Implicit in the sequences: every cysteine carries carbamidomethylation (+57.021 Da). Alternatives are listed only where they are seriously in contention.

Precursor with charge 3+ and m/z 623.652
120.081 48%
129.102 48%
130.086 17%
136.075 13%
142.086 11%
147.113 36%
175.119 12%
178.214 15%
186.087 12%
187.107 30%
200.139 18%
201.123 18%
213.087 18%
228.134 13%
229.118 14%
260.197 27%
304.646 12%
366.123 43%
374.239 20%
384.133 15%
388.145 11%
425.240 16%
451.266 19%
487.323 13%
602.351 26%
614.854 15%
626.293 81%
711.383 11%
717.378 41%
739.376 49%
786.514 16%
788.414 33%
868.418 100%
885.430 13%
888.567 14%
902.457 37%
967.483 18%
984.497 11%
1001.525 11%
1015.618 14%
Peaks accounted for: none
Best candidate: not identified
Neutral mass: 1867.934 Da

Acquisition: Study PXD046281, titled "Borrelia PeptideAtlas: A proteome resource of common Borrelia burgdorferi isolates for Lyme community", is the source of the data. The origin of the sample is Borreliella burgdorferi. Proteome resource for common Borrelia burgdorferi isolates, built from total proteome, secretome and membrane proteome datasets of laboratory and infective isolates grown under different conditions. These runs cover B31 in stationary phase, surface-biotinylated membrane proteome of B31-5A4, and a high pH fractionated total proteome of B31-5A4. Recorded for this sample: run type: fraction series; strain: B31-5A4; extract: total proteome, high pH reversed-phase fractionation; fraction: fraction 3.